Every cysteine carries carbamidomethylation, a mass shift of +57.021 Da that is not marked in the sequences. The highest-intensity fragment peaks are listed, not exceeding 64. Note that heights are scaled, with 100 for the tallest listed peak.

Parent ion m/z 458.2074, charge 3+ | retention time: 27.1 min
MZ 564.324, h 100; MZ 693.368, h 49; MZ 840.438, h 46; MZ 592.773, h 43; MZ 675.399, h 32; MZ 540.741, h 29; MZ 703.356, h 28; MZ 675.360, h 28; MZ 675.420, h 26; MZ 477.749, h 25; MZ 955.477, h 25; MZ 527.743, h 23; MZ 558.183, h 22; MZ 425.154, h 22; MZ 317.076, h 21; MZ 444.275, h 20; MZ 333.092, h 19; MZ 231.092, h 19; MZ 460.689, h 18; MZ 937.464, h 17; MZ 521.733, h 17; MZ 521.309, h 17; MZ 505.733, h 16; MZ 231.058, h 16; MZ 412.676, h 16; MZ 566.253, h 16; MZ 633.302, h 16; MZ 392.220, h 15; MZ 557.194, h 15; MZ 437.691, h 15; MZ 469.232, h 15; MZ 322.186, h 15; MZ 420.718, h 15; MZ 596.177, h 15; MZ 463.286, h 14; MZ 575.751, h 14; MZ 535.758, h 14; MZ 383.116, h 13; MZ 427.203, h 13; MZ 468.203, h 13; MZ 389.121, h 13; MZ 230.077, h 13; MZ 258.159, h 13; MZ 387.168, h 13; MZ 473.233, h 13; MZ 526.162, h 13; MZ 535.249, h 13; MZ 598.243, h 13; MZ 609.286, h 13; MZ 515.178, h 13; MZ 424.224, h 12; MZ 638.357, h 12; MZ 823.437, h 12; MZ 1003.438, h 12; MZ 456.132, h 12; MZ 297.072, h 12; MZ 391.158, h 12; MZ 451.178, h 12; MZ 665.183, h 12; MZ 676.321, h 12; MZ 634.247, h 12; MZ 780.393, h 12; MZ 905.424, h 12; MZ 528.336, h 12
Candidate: STDDNFENKFR
Probability: 0.99
Runners-up: n/a
Elemental formula: C58H85N17O22 | Calculated mass: 1371.6055 Da | Error: -3.7 ppm | Backbone bonds with an ion: 7 of 10 | Organism: Flavobacterium johnsoniae
Peaks accounted for: 564.324 -> y4 | 693.368 -> y5 | 840.438 -> y6 | 592.773 -> y9++ | 675.360 -> y5-H2O | 477.749 -> y7++ | 937.464 -> y7-NH3 | 469.232 -> y7-NH3++ | 322.186 -> y2 | 420.718 -> y6++ | 535.249 -> y8++ | 515.178 -> b5-H2O | 391.158 -> NFE internal

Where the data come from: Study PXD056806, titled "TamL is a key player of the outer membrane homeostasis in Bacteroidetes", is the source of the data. Sample organism: Flavobacterium johnsoniae. Outer membrane or OMV proteins digested by FASP with trypsin; nanoLC (C18 Aurora 25 cm, 60 min gradient) on timsTOF Pro with DDA-PASEF. Sample conditions: medium: CYE medium. Proteolytic enzyme: trypsin. These spectra were measured on timsTOF Pro.